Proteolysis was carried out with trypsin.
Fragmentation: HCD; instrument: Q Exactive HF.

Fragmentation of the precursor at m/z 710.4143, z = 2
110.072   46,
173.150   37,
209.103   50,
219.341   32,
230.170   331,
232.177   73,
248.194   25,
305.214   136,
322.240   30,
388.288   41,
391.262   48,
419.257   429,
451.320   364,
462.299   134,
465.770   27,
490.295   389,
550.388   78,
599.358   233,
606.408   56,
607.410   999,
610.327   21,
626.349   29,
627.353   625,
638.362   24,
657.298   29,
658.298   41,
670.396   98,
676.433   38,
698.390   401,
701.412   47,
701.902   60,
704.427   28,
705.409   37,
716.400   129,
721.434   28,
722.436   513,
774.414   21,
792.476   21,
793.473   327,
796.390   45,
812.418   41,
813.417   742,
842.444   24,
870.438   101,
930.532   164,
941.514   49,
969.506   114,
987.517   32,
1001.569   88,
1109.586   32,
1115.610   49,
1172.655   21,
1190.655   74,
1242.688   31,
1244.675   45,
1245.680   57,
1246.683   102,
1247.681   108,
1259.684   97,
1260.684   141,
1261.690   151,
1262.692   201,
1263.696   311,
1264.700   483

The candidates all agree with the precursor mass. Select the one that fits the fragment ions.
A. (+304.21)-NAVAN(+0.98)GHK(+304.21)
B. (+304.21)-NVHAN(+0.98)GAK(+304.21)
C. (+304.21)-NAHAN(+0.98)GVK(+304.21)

Best fit: C
Totals of matched b and y ions: 7 for A, 4 for B and 15 for C.

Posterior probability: 99%
Assignments:
110.07 → H immonium
209.10 → int. AH
305.21 → cleaved tag
391.26 → a1
419.26 → b1
451.32 → y1
462.30 → a2
465.77 → y6++
490.30 → b2
550.39 → y2
599.36 → a3
607.41 → y3
610.33 → b3-NH3
627.35 → b3
670.40 → a4
698.39 → b4
701.41 → parent-H2O++
701.90 → parent-NH3++
704.43 → y4-H2O
705.41 → y4-NH3
722.44 → y4
793.47 → y5
796.39 → b5-NH3
813.42 → b5
842.44 → a6
870.44 → b6
930.53 → y6
941.51 → a7
969.51 → b7
1001.57 → y7